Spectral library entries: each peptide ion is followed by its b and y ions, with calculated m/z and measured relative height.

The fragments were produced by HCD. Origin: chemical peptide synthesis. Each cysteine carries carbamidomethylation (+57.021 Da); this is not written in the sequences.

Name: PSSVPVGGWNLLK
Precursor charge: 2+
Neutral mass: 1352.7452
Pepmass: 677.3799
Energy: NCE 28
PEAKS
1256.700=5 y12
1169.668=7 y11
1094.563=1 b11
1082.636=3 y10
983.567=100 y9
981.479=2 b10
886.515=4 y8
787.446=9 y7
730.425=2 y6
624.335=2 b7
541.821=2 y10^2
492.287=9 y9^2
468.245=2 b5
371.193=29 b4
272.124=18 b3
260.197=3 y2
185.092=11 b2
147.113=7 y1

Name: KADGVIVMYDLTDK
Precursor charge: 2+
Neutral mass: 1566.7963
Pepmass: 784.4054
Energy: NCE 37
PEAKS
1439.709=12 y13
1368.672=16 y12
1253.645=16 y11
1205.623=6 b11
1196.623=6 y10
1097.555=55 y9
1092.539=33 b10
984.471=65 y8
977.512=6 b9
885.402=76 y7
814.449=24 b8
754.362=59 y6
683.409=41 b7
591.298=57 y5
584.340=47 b6
476.271=76 y4
471.256=59 b5
372.188=12 b4
363.187=100 y3
315.166=63 b3
262.140=80 y2
200.139=22 b2
147.113=57 y1

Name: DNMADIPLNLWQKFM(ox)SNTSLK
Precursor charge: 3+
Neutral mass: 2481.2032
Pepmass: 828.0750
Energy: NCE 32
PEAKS
1725.899=2 y14
1612.815=3 y13
1385.688=13 y11
1199.609=9 y10
1127.074=7 y19^2
1071.550=11 y9
1061.554=12 y18^2
1026.035=13 y17^2
968.522=13 y16^2
943.455=10 y8
911.980=81 y15^2
863.453=7 y14^2
806.911=9 y13^2
796.387=7 y7
693.348=3 y11^2
649.352=6 y6
562.320=3 y5
547.182=12 b5
448.277=3 y4
432.155=7 b4
361.118=27 b3
347.229=5 y3
260.197=8 y2
230.077=100 b2
147.113=11 y1

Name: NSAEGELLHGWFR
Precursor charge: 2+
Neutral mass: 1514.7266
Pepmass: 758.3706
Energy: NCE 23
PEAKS
1341.622=8 b12
1314.659=11 y11
1243.622=26 y10
1194.554=12 b11
1114.579=54 y9
1057.558=13 y8
1008.474=9 b10
951.453=43 b9
928.515=37 y7
815.431=58 y6
814.394=22 b8
702.347=100 y5
701.349=40 y12^2
657.833=51 y11^2
622.315=21 y10^2
588.226=21 b6
565.288=85 y4
557.793=18 y9^2
508.267=16 y3
459.183=3 b5
402.162=28 b4
322.187=17 y2
273.119=24 b3
202.082=32 b2
175.119=17 y1

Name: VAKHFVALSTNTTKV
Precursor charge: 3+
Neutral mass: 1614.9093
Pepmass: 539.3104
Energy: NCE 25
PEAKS
1033.589=2 y10
953.557=4 b9
934.520=35 y9
866.525=9 b8
863.483=27 y8
758.928=16 y14^2
753.441=23 b7
750.399=95 y7
749.922=10 b14^2
723.409=12 y13^2
685.875=17 b13^2
682.404=16 b6
663.367=37 y6
659.362=6 y12^2
635.351=9 b12^2
584.827=9 b11^2
583.335=28 b5
562.320=32 y5
527.806=11 b10^2
517.298=2 y10^2
477.282=31 b9^2
467.764=5 y9^2
448.277=14 y4
436.267=6 b4
433.766=100 b8^2
432.245=14 y8^2
377.224=63 b7^2
375.703=11 y7^2
347.229=9 y3
341.705=59 b6^2
332.187=9 y6^2
299.208=1 b3
292.171=9 b5^2
281.663=1 y5^2
246.181=14 y2
171.113=15 b2
118.086=7 y1

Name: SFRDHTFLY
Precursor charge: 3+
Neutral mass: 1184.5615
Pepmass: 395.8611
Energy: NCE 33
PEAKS
891.411=13 b7
744.342=14 b6
643.295=35 b5
506.236=9 b4
502.751=4 b8^2
446.209=25 b7^2
391.209=3 b3
372.675=100 b6^2
322.151=39 b5^2
295.165=1 y2
235.108=3 b2
182.081=83 y1